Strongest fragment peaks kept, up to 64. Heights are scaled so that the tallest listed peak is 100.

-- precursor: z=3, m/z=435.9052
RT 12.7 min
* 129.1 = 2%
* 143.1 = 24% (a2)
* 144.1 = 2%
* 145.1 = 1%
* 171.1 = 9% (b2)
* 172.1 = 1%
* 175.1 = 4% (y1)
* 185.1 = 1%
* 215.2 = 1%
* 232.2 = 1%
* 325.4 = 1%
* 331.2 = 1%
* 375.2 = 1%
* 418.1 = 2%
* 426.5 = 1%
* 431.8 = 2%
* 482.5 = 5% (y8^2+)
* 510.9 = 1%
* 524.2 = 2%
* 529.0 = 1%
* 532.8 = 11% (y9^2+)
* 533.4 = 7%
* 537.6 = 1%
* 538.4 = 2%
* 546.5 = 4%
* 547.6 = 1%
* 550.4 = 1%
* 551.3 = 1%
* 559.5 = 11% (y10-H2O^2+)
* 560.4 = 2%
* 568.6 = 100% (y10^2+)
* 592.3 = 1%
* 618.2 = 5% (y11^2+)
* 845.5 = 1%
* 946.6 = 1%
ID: AVATTNRNFVGR, very strong
Mods: none
Calculated monoisotopic mass: 1304.6949 Da
Error: -0.9 ppm
Bond coverage: 5 of 11
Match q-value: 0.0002
From protein: 3-isopropylmalate dehydratase large subunit (leuC, B8I4G0)
Position in protein: 377-388
Precursor neutral mass: 1304.694 Da

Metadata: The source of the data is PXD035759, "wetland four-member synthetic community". Conditions of this sample: organism: Ruminiclostridium cellulolyticum + Desulfovibrio vulgaris + Methanospirillum hungatei + Methanosaeta concilii; strain: H10 + Hildenborough + JF-1 + GP6; material: cells (quad-culture cell pellet); medium: modified VM medium with 10 g/L cellulose. Proteins were cut into peptides with trypsin. Acquired on LTQ Orbitrap Elite with HCD. Fragment m/z values are accurate only to about 0.5.